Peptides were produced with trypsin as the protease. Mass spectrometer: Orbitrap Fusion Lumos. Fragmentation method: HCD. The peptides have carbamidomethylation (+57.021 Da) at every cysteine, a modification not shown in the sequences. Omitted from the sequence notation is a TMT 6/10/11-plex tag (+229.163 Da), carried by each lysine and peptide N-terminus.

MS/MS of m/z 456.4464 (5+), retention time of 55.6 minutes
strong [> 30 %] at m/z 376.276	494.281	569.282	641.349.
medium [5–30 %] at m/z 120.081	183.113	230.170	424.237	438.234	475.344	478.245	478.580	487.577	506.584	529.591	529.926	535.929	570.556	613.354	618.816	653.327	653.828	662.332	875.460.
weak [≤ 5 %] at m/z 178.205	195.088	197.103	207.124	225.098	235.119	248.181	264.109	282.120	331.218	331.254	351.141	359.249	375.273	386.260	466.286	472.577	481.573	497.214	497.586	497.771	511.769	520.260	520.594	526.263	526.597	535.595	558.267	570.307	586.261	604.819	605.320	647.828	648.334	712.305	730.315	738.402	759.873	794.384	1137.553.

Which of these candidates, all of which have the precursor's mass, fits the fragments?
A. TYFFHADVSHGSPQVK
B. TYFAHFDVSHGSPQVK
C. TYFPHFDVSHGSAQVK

C, TYFPHFDVSHGSAQVK. The counts of b and y ions that match are 5 for A, 5 for B and 16 for C.

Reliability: 99%
Annotation: [(376.276, "y1"), (475.344, "y2"), (331.218, "b1"), (494.281, "b2"), (641.349, "b3"), (738.402, "b4"), (875.460, "b5"), (438.234, "b5++"), (511.769, "b6++"), (1137.553, "b7"), (569.282, "b7++"), (618.816, "b8++"), (662.332, "b9++"), (487.577, "b10+++"), (506.584, "b11+++"), (535.595, "b12+++"), (359.249, "y1-NH3"), (653.327, "b9-H2O++"), (466.286, "a2"), (613.354, "a3"), (570.307, "parent++++"), (195.088, "internal HG"), (197.103, "internal SH-CO"), (207.124, "internal PH-CO"), (225.098, "internal SH"), (235.119, "internal PH"), (264.109, "internal SHG-H2O"), (282.120, "internal SHG"), (497.214, "internal PHFD"), (120.081, "Imm-F"), (230.170, "whole tag"), (535.929, "b12+++ isotope"), (570.556, "parent++++ isotope"), (653.828, "b9-H2O++ isotope")]